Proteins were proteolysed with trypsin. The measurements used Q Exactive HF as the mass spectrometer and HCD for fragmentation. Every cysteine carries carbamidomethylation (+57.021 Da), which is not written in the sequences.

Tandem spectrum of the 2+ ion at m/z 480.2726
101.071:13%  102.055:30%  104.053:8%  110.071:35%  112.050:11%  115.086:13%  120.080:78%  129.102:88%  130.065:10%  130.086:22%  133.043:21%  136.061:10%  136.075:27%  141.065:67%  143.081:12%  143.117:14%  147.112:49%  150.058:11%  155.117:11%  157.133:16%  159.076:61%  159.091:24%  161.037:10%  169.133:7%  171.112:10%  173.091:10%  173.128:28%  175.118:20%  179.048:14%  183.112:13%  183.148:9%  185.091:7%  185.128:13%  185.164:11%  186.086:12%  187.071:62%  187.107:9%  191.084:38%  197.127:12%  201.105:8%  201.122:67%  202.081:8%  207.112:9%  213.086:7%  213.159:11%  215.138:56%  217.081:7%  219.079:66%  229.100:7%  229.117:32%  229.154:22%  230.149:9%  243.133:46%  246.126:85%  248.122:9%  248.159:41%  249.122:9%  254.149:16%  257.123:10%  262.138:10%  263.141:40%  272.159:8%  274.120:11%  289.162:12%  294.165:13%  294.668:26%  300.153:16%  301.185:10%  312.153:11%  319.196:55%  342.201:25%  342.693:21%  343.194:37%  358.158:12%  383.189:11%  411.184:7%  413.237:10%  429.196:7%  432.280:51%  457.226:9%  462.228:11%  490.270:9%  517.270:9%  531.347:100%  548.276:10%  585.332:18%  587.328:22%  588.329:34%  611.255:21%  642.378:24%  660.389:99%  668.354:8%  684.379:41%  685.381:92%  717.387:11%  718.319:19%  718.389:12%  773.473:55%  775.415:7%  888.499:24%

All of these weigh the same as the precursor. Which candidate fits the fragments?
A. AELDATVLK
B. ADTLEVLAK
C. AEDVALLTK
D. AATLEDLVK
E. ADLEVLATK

Choose E, ADLEVLATK. b and y ions matched to peaks: 4 for A, 4 for B, 3 for C, 3 for D and 11 for E.

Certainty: 99%
Peaks accounted for: 102.055: imm E, 129.102: y1-H2O, 130.086: y1-NH3, 147.112: y1, 159.076: a2, 187.071: b2, 230.149: y2-H2O, 248.159: y2, 272.159: a3, 300.153: b3, 301.185: y3-H2O, 319.196: y3, 342.201: internal LEV, 358.158: internal DLE, 411.184: b4-H2O, 413.237: internal EVLA, 429.196: b4, 432.280: y4, 457.226: internal DLEV, 531.347: y5, 642.378: y6-H2O, 660.389: y6, 773.473: y7, 888.499: y8